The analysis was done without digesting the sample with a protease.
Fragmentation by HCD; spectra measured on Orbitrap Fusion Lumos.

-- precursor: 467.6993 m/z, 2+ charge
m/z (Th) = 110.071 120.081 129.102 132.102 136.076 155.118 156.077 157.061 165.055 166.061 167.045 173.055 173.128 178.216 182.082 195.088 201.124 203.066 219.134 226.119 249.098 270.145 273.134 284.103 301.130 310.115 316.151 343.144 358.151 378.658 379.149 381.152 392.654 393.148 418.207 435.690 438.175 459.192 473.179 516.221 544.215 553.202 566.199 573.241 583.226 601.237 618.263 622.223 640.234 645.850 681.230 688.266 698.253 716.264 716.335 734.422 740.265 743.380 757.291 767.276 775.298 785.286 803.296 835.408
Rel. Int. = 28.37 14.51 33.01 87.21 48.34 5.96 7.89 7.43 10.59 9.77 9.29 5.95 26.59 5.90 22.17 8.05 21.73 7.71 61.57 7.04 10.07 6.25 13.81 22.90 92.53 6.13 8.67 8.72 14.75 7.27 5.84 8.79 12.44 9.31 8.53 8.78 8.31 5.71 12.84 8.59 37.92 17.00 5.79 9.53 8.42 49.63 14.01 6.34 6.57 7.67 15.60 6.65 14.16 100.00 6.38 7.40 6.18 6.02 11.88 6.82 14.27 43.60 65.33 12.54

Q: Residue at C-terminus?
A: It is leucine or isoleucine (L/I).

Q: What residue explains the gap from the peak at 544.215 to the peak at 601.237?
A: The gap comes to 57.022. The residue that fits is glycine (G), residue mass 57.021.

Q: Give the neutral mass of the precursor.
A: First m/z − 1.00728, then × 2: 933.384 Da.

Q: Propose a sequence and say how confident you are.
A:
1. YHGDAGDSL - 0.99

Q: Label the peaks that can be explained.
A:
110.071 → imm H
132.102 → y1
136.076 → imm Y
173.055 → internal GD
195.088 → internal HG
201.124 → y2-H2O
203.066 → internal DS
219.134 → y2
273.134 → a2
301.130 → b2
310.115 → internal HGD
316.151 → y3-H2O
358.151 → b3
381.152 → internal HGDA
393.148 → b8-H2O(2+)
473.179 → b4
516.221 → a5
544.215 → b5
573.241 → a6
583.226 → b6-H2O
601.237 → b6
688.266 → a7
698.253 → b7-H2O
716.264 → b7
775.298 → a8
785.286 → b8-H2O
803.296 → b8